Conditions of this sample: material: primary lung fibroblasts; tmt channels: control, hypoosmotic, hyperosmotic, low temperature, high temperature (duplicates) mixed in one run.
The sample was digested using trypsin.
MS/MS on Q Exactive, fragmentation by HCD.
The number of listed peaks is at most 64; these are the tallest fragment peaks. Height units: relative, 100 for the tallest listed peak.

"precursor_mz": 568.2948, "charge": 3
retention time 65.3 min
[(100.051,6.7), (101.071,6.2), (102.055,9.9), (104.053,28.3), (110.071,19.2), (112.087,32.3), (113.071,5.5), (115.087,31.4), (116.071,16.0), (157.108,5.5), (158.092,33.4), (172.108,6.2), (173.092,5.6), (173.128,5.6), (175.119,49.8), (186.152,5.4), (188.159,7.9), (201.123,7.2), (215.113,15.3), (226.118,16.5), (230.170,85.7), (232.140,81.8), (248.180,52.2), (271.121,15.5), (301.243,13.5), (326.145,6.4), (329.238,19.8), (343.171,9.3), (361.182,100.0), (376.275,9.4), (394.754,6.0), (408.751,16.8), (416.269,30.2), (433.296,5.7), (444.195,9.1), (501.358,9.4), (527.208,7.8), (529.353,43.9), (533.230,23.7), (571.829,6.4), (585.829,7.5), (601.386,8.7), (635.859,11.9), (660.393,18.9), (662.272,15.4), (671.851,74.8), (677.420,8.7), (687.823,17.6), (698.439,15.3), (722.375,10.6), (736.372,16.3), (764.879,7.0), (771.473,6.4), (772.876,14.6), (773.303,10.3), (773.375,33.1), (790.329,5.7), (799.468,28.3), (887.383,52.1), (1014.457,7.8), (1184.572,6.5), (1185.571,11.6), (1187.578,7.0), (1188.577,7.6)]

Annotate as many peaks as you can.
y1 +R: 175.119
y2 +G: 232.140
y3 +E: 361.182
y5 +GD: 533.230
y6 +E: 662.272
y7 +Q: 790.329
y8 +P: 887.383
y8(2+): 444.195
y12(2+): 687.823
b1 +[TMT6plex]-V: 329.238
b2 +S: 416.269
b3 +L: 529.353
b4 +M: 660.393
b5(2+) +R: 408.751
b8(2+) +PQE: 585.829
b10(2+) +GD: 671.851
b11(2+) +E: 736.372
b12(2+) +G: 764.879
y1-H2O: 157.108
y1-NH3: 158.092
y2-NH3: 215.113
y3-H2O: 343.171
y7-NH3: 773.303
b5-NH3: 799.468
a1: 301.243
a3: 501.358
internal-SL-CO: 173.128
internal-SL: 201.123
internal-PQ: 226.118
internal-PQEGD: 527.208
imm(Q): 101.071
imm(E): 102.055
imm(M): 104.053
imm(R-NH3): 112.087
whole tag: 230.170

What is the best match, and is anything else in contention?
- [TMT6plex]-VSLMRPQEGDEGR (0.99)

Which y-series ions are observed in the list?
y1, y2, y3, y5, y6, y7, y8 and y12.